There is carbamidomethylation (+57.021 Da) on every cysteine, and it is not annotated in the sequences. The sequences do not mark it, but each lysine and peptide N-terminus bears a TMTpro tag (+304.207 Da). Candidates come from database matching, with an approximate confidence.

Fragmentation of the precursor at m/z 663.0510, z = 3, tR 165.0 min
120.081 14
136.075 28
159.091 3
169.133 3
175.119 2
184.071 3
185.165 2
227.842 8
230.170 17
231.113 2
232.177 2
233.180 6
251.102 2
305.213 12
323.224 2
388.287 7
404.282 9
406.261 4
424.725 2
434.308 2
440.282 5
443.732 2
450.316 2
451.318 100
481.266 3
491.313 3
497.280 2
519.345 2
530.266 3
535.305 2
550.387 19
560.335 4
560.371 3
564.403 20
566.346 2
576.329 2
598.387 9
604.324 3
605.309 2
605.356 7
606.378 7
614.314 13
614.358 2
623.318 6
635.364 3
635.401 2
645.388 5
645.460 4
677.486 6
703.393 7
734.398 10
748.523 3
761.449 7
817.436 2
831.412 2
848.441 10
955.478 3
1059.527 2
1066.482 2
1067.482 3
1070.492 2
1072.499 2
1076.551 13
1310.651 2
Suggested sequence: VSNENLDYAILK, 0.99
Theoretical neutral mass: 1986.1283 Da | Backbone bonds with an ion: 10 of 11 | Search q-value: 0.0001 | Protein: Serine protease FAM111B (FAM111B, Q6SJ93) | Measured neutral mass: 1986.131 Da | Order not shown by the fragments: L6-D7
Peak labels:
- y(1) +K, 451.318
- y(2) +L, 564.403
- y(3) +I, 677.486
- y(4) +A, 748.523
- b(1) +V, 404.282
- b(2) +S, 491.313
- b(3) +N, 605.356
- b(4) +E, 734.398
- b(5) +N, 848.441
- b(7) +LD, 1076.551
- b(9) +YA, 1310.651
- b(5)-NH3, 831.412
- b(7)-NH3, 1059.527
- imm(Y), 136.075
- intact tag, 305.213

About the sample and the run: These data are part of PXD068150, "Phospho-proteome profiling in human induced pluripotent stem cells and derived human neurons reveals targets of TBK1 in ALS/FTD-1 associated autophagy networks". Taxonomy: Homo sapiens. The sample: method: TMTpro 18-plex, Orbitrap HCD MS2. The digest was prepared with trypsin. Fragmentation | HCD.